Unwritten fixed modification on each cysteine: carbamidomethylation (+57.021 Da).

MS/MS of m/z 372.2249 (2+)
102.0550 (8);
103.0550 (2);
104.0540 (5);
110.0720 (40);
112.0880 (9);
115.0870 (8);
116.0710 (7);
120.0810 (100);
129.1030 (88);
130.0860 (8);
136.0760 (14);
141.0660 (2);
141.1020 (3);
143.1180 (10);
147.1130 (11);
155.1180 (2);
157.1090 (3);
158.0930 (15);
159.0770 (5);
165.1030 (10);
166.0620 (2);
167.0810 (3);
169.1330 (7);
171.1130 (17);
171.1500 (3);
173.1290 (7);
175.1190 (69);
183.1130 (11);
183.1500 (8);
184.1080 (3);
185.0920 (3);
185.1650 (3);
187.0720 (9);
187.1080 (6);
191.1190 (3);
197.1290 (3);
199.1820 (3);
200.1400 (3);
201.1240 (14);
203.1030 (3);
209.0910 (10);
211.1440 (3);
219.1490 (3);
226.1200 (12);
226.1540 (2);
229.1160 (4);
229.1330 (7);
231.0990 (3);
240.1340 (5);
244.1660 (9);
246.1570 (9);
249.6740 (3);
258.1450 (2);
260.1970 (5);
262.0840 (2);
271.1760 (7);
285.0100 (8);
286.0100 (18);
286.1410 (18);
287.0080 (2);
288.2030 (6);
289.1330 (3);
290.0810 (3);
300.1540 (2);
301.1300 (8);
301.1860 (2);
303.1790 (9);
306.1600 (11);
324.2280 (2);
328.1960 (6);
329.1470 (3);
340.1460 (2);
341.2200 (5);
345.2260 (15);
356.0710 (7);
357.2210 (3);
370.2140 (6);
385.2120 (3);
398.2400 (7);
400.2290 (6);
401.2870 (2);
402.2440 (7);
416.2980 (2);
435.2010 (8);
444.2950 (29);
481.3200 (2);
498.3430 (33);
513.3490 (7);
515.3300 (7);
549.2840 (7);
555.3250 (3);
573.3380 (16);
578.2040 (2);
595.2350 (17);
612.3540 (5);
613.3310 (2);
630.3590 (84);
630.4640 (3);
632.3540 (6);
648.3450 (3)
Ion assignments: [(630.36, "y6"), (175.12, "y1"), (444.30, "y4"), (286.14, "GEV internal"), (171.11, "b2"), (573.34, "y5"), (158.09, "y1-NH3"), (345.23, "y3"), (143.12, "a2"), (246.16, "y2"), (112.09, "R-NH3 immonium"), (102.06, "E immonium"), (229.13, "y2-NH3"), (328.20, "y3-NH3"), (612.35, "y6-H2O"), (555.33, "y5-H2O"), (157.11, "y1-H2O"), (385.21, "GEVV internal"), (300.15, "b3"), (613.33, "y6-NH3")]
ID: IGEVVAR (99%)
Chemical formula: C32H58N10O10 | Theoretical neutral mass: 742.4337 Da | Observed mass: 742.435 Da | Residues whose order the peaks leave open: none

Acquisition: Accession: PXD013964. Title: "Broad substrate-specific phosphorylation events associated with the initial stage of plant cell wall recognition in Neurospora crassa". Taxonomy: Neurospora crassa. Conditions of this sample: strain: FGSC 2489; genotype: wild type; medium: Vogel's salts, pre-grown on 2% sucrose; treatment: cellobiose; dose: 0.5%; time: 2 minute. Digestion enzyme: trypsin. Instrument: Q Exactive.